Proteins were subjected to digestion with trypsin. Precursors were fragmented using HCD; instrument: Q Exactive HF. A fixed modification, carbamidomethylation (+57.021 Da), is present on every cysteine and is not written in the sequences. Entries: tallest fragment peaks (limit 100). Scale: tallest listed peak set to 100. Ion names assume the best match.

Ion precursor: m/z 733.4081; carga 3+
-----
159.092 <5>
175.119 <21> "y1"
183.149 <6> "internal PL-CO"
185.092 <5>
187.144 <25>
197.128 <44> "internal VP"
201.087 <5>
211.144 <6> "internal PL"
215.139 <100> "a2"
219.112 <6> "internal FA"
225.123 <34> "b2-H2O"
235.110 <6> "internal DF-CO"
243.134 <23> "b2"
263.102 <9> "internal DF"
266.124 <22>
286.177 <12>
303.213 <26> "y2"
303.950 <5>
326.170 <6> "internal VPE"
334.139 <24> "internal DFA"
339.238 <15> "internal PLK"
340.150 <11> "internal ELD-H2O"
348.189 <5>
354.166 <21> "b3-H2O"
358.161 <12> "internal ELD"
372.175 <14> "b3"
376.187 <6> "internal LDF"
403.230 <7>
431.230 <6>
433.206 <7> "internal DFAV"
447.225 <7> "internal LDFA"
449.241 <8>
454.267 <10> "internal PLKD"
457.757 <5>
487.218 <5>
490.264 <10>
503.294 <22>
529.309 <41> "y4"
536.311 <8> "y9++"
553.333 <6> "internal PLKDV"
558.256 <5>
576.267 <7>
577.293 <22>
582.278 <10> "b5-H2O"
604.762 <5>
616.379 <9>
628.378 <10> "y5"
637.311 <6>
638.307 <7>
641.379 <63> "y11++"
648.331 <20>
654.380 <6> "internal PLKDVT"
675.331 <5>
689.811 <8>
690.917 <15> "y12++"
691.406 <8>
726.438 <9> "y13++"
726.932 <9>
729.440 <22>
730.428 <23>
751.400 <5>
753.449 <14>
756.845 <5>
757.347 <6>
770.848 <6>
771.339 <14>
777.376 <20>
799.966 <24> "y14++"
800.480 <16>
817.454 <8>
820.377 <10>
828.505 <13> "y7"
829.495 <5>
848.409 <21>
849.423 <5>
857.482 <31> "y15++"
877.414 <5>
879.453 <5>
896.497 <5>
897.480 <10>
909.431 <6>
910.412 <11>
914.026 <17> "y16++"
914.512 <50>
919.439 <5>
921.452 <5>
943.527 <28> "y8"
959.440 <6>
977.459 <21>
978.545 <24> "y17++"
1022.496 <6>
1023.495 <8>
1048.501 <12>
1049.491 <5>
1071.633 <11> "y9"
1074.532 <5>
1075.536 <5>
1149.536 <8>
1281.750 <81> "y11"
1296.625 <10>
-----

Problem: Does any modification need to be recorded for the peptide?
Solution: None to report.

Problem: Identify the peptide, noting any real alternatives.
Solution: EIELDFAVPLKDVTVPEKR (almost certain)
Looks chimeric with: TLAYLFSGAQTAEAEASSGGAAK [z=3] - b3 286.177, y5 403.230, b4 449.241, y6 490.264, y7 577.293, y8 648.331, y9 777.376, y10 848.409, y11 977.459, y13 1149.536